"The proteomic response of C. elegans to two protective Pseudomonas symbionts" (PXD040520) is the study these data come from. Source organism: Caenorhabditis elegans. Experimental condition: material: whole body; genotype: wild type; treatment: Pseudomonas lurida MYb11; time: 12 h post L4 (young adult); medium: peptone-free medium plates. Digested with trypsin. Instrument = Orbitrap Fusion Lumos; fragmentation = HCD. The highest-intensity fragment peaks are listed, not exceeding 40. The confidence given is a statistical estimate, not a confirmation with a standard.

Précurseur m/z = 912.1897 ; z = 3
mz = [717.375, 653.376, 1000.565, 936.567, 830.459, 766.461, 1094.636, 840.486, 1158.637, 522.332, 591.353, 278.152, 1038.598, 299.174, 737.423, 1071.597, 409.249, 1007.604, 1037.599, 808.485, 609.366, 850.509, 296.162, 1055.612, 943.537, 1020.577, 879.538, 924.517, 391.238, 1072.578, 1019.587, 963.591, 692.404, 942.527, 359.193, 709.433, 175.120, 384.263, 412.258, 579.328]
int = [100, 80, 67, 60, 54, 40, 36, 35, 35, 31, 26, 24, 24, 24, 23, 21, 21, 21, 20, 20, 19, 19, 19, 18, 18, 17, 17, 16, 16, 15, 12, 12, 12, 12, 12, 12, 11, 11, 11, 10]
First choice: LANITTINTLPPTLLSAGILPQM(+15.99)VAR (prob. 0.90)
Modified residues: oxidation on M23
Theoretical neutral mass: 2733.5463 Da
Mass error: +0.4 ppm
Explained intensity: 83%
Protein match: Very-long-chain 3-oxooacyl-coA reductase let-767 (let-767, Q09517)
Taxon: Caenorhabditis elegans
Precursor neutral mass: 2733.547 Da
Peak identities: 717.375 is y6; 653.376 is y6-CH4SO; 1000.565 is y9; 936.567 is y9-CH4SO; 830.459 is y7; 766.461 is y7-CH4SO; 1094.636 is y11-CH4SO; 840.486 is y16 2+; 1158.637 is y11; 522.332 is PPTLL internal; 278.152 is PPT-H2O internal; 1038.598 is b10-NH3; 299.174 is b3; 1071.597 is y10; 409.249 is TLPP internal; 1007.604 is y10-CH4SO; 1037.599 is b10-H2O; 808.485 is y16-CH4SO 2+; 609.366 is PPTLLS internal; 296.162 is PPT internal; 1055.612 is b10; 943.537 is y8; 924.517 is b9-H2O; 942.527 is b9; 359.193 is y6 2+; 709.433 is b7-H2O; 175.120 is y1; 384.263 is a4; 412.258 is b4